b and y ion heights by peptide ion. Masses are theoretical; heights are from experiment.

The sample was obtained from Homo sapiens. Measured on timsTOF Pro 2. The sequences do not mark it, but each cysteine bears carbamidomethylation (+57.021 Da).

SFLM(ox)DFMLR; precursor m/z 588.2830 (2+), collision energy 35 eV
235.108 62 b2+
348.192 44 b3+
419.243 60 y3+
566.312 19 y4+
681.339 100 y5+
828.374 16 y6+
941.458 41 y7+

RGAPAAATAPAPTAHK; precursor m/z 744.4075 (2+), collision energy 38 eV
284.172 100 y2+
553.309 49 y5+
595.331 49 b7+
696.379 60 b8+
721.399 76 y7+
767.416 97 b9+
792.436 40 y8+
893.484 27 y9+
935.506 76 b11+
1133.606 92 b13+
1204.643 88 b14+

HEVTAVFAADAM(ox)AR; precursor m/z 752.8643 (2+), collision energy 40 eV
267.109 71 b2+
366.177 63 b3+
464.229 42 y4+
467.225 24 b4+
538.262 41 b5+
637.330 41 b6+
650.293 100 y6+
721.330 57 y7+
784.399 37 b7+
855.436 36 b8+
868.398 62 y8+
967.467 49 y9+
1038.504 33 y10+
1041.500 42 b10+
1139.551 64 y11+
1238.620 30 y12+

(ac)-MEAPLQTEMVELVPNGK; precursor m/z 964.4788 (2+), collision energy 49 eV
303.101 100 b2+
374.138 44 b3+
415.230 58 y4+
514.298 85 y5+
584.275 34 b5+
712.333 55 b6+
756.425 41 y7+
813.381 59 b7+
986.534 33 y9+
1115.577 8 y10+
1172.533 44 b10+
1216.624 29 y11+
1344.683 43 y12+
1457.767 65 y13+
1554.820 83 y14+

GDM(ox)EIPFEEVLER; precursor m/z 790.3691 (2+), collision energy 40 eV
320.091 22 b3+
417.246 49 y3+
449.134 82 b4+
516.314 30 y4+
562.218 44 b5+
645.357 19 y5+
659.271 27 b6+
774.399 44 y6+
935.382 22 b8+
1018.520 100 y8+
1131.604 16 y9+
1276.577 23 b11+

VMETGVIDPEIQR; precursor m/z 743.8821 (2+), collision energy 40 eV
231.116 69 b2+
303.178 21 y2+
360.159 78 b3+
416.262 38 y3+
518.228 60 b5+
617.296 46 b6+
642.357 42 y5+
730.380 39 b7+
757.384 78 y6+
870.468 100 y7+
969.536 57 y8+
1026.558 29 y9+
1127.605 56 y10+
1256.648 35 y11+
1387.689 28 y12+

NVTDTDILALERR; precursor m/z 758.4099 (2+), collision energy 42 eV
315.166 75 b3+
331.220 43 y2+
460.263 48 y3+
531.241 100 b5+
573.347 73 y4+
646.268 70 b6+
757.468 47 y6+
759.352 39 b7+
870.552 56 y7+
872.436 43 b8+
943.473 36 b9+
985.579 56 y8+
1185.600 15 b11+
1302.701 37 y11+
1341.701 7 b12+

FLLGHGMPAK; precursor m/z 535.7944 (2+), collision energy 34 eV
261.160 63 b2+
315.203 49 y3+
446.243 100 y4+
503.265 41 y5+
625.346 55 b6+
640.324 44 y6+
697.345 74 y7+
756.386 55 b7+
810.429 55 y8+
923.513 49 y9+
924.476 67 b9+

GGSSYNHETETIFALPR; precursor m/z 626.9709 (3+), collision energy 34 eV
385.256 72 y3+
452.178 21 b5+
456.293 63 y4+
467.188 58 b9++
531.710 54 b10++
603.361 100 y5+
657.346 50 y11++
703.279 65 b7+
714.367 36 y12++
716.445 47 y6+
817.493 32 y7+
832.322 36 b8+
911.442 75 y16++
933.370 48 b9+
946.536 17 y8+
1047.583 48 y9+
1062.412 38 b10+
1163.460 28 b11+
1176.626 21 y10+
1276.544 51 b12+

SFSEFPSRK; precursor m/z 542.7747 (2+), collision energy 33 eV
322.140 57 b3+
390.246 11 y3+
487.299 77 y4+
598.251 71 b5+
634.367 75 y5+
763.410 52 y6+
850.442 100 y7+

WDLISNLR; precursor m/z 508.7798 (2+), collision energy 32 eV
288.203 16 y2+
302.114 11 b2+
402.246 12 y3+
415.198 15 b3+
489.278 81 y4+
602.362 50 y5+
615.314 32 b5+
715.446 100 y6+
830.473 59 y7+